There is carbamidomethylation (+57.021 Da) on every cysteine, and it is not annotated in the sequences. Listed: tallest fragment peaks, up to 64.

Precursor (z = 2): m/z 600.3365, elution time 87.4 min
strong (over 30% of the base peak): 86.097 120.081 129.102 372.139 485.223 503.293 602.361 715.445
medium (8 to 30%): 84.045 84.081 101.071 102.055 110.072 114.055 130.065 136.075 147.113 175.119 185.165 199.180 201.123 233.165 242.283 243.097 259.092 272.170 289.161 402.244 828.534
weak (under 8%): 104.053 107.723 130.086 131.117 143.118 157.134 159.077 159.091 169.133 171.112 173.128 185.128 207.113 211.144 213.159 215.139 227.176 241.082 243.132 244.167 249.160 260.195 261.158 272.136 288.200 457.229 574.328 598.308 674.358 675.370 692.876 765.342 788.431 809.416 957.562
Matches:
#1 (ac)-AEELLVTLNR (0.99)
PTMs: acetylation on the N-terminus | Elemental formula: C52H90N14O18 | Share of listed intensity explained: 66% | Cleavages seen: 9 of 9 | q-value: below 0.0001
Annotation: 86.097: L/I immonium, 372.139: b3, 715.445: y6, 602.361: y5, 503.293: y4, 485.223: b4, 243.097: b2, 259.092: int(EE), 102.055: E immonium, 175.119: y1, 828.534: y7, 185.165: int(LV-CO), 114.055: b1, 402.244: y3, 201.123: int(VT), 199.180: int(LL-CO), 84.045: E-H2O immonium, 289.161: y2, 173.128: int(VT-CO), 215.139: int(TL), 598.308: b5, 241.082: int(EE-H2O), 243.132: int(EL), 957.562: y8, 457.229: a4, 272.136: y2-NH3, 213.159: int(LV), 227.176: int(LL)

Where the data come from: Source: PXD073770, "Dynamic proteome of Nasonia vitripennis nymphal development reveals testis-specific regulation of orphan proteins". This sample is of Nasonia vitripennis origin. The proteins had been digested by trypsin. Note that the instrument was Q Exactive HF.